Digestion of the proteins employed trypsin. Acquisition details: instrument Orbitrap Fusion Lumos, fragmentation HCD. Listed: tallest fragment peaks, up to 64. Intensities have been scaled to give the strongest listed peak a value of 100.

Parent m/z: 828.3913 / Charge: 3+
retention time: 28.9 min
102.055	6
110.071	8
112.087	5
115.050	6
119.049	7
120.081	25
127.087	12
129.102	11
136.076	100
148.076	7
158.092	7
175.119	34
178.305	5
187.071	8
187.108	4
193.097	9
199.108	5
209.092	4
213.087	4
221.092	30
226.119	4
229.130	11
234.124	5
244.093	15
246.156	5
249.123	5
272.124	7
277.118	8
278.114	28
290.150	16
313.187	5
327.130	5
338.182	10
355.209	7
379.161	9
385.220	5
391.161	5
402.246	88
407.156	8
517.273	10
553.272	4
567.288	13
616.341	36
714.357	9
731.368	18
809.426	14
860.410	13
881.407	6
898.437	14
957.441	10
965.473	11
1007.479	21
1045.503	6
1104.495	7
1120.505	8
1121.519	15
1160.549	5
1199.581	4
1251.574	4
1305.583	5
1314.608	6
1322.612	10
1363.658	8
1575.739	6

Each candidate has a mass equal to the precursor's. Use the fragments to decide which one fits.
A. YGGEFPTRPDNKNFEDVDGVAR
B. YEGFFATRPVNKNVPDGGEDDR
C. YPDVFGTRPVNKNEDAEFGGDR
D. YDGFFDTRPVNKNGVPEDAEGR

A fits best. The matched b and y ions number 17 for A, 3 for B, 3 for C and 2 for D.

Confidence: confident
Labelled peaks:
* 102.055 = immonium E
* 112.087 = immonium R-NH3
* 115.050 = internal GG
* 120.081 = immonium F
* 136.076 = immonium Y
* 158.092 = y1-NH3
* 175.119 = y1
* 187.071 = internal GE
* 193.097 = a2
* 199.108 = internal PT
* 213.087 = internal PD
* 221.092 = b2
* 229.130 = y2-NH3
* 244.093 = internal GGE
* 246.156 = y2
* 249.123 = internal EF-CO
* 272.124 = internal VDG
* 277.118 = internal EF
* 278.114 = b3
* 327.130 = internal PDN
* 355.209 = internal PTR
* 379.161 = a4
* 385.220 = y4-NH3
* 391.161 = internal NFE
* 402.246 = y4
* 407.156 = b4
* 517.273 = y5
* 567.288 = internal PTRPD
* 616.341 = y6
* 731.368 = y7
* 860.410 = y8
* 965.473 = y17(2+)
* 1007.479 = y9
* 1104.495 = y10-NH3
* 1120.505 = b10
* 1121.519 = y10
* 1160.549 = y21(2+)
* 1363.658 = y12
* 1575.739 = y14